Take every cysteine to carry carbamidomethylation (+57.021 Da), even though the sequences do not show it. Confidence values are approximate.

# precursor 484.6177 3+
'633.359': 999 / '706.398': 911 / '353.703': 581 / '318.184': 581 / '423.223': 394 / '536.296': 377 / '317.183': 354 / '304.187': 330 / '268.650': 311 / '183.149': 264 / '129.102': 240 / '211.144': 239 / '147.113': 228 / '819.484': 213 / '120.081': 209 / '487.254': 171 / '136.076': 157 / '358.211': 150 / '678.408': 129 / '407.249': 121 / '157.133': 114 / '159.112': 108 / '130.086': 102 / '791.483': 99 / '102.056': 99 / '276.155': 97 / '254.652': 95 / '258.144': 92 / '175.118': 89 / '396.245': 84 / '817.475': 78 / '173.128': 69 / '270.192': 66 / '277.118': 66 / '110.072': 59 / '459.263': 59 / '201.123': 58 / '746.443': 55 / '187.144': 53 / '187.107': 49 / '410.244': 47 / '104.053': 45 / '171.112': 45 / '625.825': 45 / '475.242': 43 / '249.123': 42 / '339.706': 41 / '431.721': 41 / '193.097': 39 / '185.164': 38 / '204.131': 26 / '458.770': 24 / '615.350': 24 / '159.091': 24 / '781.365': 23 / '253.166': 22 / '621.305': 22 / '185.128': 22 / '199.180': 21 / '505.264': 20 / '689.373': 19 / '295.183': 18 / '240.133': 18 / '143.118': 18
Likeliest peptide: IRHEVAIPIFEK (prob. 0.99)
Calculated mass: 1450.8296 Da
Error: +1.1 ppm
Peak identities: y1 147.11 | y2 276.16 | y3 423.22 | y5 633.36 | y5²⁺ 317.18 | y6 746.44 | y7 817.48 | b2 270.19 | b3 407.25 | b3²⁺ 204.13 | b4 536.30 | b4²⁺ 268.65 | b5²⁺ 318.18 | b6 706.40 | b6²⁺ 353.70 | b7 819.48 | b7²⁺ 410.24 | b8²⁺ 458.77 | y1-H2O 129.10 | y1-NH3 130.09 | y2-H2O 258.14 | y5-H2O 615.35 | b2-NH3 253.17 | b6-NH3 689.37 | a6 678.41 | a7 791.48 | int. VA-CO 143.12 | int. AI-CO 157.13 | int. VA 171.11 | int. IP-CO 183.15 | int. AI 185.13 | int. IP 211.14 | int. FE-CO 249.12 | int. FE 277.12 | int. PIF 358.21 | int. PIFE 487.25 | immonium E 102.06 | immonium H 110.07 | immonium F 120.08

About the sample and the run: Proteins were cut into peptides with trypsin.